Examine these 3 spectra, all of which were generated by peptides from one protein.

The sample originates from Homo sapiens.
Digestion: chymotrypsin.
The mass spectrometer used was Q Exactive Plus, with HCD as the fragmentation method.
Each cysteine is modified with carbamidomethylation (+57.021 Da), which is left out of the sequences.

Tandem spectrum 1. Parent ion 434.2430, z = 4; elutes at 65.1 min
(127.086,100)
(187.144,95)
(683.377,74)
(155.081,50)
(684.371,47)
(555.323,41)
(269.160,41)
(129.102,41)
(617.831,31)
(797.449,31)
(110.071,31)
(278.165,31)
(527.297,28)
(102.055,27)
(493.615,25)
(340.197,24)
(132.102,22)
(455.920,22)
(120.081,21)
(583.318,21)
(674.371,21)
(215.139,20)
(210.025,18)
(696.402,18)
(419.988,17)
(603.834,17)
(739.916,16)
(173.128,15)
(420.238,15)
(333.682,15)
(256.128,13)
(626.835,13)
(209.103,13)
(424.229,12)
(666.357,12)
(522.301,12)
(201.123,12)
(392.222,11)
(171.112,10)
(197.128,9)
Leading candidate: GPTLLRPSEVESKAHL (very high)
Assigned peaks: [(127.09, "a2"), (187.14, "int TL-CO"), (683.38, "y12^2"), (155.08, "b2"), (684.37, "y6"), (555.32, "y5"), (269.16, "y2"), (617.83, "y11-H2O^2"), (110.07, "imm. H"), (278.17, "y5^2"), (527.30, "y14^3"), (102.06, "imm. E"), (493.62, "y13^3"), (340.20, "y3"), (132.10, "y1"), (455.92, "y12^3"), (674.37, "y12-H2O^2"), (215.14, "int TL"), (419.99, "y15^4"), (739.92, "y13^2"), (420.24, "y15^4 13C"), (333.68, "y6-H2O^2"), (256.13, "b3"), (626.84, "y11^2"), (209.10, "int AH"), (424.23, "int SKAH"), (666.36, "y6-H2O"), (392.22, "y7^2"), (197.13, "int TL-H2O")]

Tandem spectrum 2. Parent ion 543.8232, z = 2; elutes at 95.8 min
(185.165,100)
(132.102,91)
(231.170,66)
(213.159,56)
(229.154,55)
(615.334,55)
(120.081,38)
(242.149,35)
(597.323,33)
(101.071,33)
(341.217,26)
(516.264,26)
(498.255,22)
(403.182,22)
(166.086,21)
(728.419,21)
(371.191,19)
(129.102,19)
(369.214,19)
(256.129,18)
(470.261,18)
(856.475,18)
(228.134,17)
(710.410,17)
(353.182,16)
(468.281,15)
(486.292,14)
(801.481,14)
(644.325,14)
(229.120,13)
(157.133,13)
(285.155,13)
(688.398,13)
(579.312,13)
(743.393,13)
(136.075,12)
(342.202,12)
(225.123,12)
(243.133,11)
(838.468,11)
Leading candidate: VLSSVELQVL (very high)
Assigned peaks: [(185.17, "a2"), (132.10, "y1"), (231.17, "y2"), (213.16, "b2"), (615.33, "b6"), (242.15, "int LQ"), (597.32, "b6-H2O"), (101.07, "imm. Q"), (341.22, "y3-H2O"), (403.18, "int SSVE"), (728.42, "b7"), (371.19, "int ELQ"), (369.21, "b4-H2O"), (470.26, "int VELQ"), (856.48, "b8"), (228.13, "int QV"), (710.41, "b7-H2O"), (353.18, "int ELQ-H2O"), (468.28, "b5-H2O"), (486.29, "b5"), (229.12, "int VE"), (342.20, "y3-NH3"), (225.12, "int EL-H2O"), (243.13, "int EL"), (838.47, "b8-H2O")]

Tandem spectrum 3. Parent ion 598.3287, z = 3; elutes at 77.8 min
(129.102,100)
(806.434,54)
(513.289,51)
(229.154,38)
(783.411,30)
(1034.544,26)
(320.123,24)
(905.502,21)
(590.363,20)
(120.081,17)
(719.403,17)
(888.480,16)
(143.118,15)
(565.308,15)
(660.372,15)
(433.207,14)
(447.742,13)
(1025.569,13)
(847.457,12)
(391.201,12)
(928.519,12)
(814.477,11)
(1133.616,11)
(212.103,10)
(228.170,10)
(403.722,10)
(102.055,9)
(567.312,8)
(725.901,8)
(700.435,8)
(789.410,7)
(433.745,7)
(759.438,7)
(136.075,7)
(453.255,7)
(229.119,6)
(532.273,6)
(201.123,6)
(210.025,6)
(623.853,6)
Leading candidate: VKDGFLVEVSESSRKL (very high)
Assigned peaks: [(806.43, "y7"), (783.41, "y14^2"), (1034.54, "y9"), (320.12, "int DGF"), (905.50, "y8"), (590.36, "y5"), (120.08, "imm. F"), (719.40, "y6"), (888.48, "b8"), (565.31, "y15^3"), (660.37, "b6"), (433.21, "int DGFL"), (847.46, "y15^2"), (1133.62, "y10"), (228.17, "b2"), (403.72, "y7^2"), (102.06, "imm. E"), (567.31, "y10^2"), (725.90, "y13^2"), (789.41, "y7-NH3"), (759.44, "b7"), (453.26, "y8^2"), (229.12, "int VE"), (201.12, "int VE-CO"), (623.85, "y11^2")]

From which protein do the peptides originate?
Active breakpoint cluster region-related protein (ABR, Q12979).

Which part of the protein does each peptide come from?
VKDGFLVEVSESSRKL (303-318), VLSSVELQVL (466-475), GPTLLRPSEVESKAHL (801-816).

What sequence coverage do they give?
They account for 42 of the protein's 859 residues (5%).